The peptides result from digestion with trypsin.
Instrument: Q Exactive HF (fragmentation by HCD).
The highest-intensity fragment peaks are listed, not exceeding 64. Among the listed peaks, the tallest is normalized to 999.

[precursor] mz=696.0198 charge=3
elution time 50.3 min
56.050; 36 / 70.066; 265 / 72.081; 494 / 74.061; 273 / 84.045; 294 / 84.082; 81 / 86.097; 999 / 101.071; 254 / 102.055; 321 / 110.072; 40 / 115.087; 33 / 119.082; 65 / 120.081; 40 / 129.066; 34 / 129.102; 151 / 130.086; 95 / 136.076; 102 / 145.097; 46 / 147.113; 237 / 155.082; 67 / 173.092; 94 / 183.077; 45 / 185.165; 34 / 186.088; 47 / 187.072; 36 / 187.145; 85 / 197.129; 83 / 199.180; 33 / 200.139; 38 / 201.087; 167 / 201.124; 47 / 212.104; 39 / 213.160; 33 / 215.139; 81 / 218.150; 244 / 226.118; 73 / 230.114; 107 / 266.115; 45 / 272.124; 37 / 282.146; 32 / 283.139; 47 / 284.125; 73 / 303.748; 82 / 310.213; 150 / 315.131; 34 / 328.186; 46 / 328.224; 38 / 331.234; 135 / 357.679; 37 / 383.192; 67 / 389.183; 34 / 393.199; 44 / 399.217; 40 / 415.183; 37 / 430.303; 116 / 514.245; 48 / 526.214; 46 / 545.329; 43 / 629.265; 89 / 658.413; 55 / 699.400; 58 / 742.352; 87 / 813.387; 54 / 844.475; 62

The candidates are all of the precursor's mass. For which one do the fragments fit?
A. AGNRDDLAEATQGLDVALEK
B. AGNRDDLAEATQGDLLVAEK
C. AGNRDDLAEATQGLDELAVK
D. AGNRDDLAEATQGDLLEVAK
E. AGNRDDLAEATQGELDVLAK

Candidate E, AGNRDDLAEATQGELDVLAK. Matching b and y ions: 10 for A, 10 for B, 11 for C, 11 for D and 15 for E.

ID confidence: 0.99
Annotated peaks:
* 72.081 = immonium V
* 74.061 = y1(2+)
* 84.045 = immonium E-H2O
* 84.082 = immonium K-NH3
* 86.097 = immonium L/I
* 101.071 = a2
* 102.055 = immonium E
* 129.066 = b2
* 129.102 = y1-H2O
* 130.086 = y1-NH3
* 145.097 = internal-AT-CO
* 147.113 = y1
* 155.082 = internal-AT-H2O
* 173.092 = internal-AT
* 183.077 = internal-AE-H2O
* 185.165 = internal-VL-CO
* 186.088 = internal-QG
* 187.072 = internal-GE
* 200.139 = y2-H2O
* 201.087 = internal-AE
* 201.124 = y2-NH3
* 212.104 = internal-TQ-H2O
* 213.160 = internal-VL
* 218.150 = y2
* 230.114 = internal-TQ
* 272.124 = internal-AEA
* 315.131 = b6(2+)
* 328.186 = internal-LDV
* 331.234 = y3
* 399.217 = b4
* 415.183 = internal-DDLA
* 430.303 = y4
* 514.245 = b5
* 545.329 = y5
* 629.265 = b6
* 658.413 = y6
* 742.352 = b7
* 813.387 = b8
* 844.475 = y8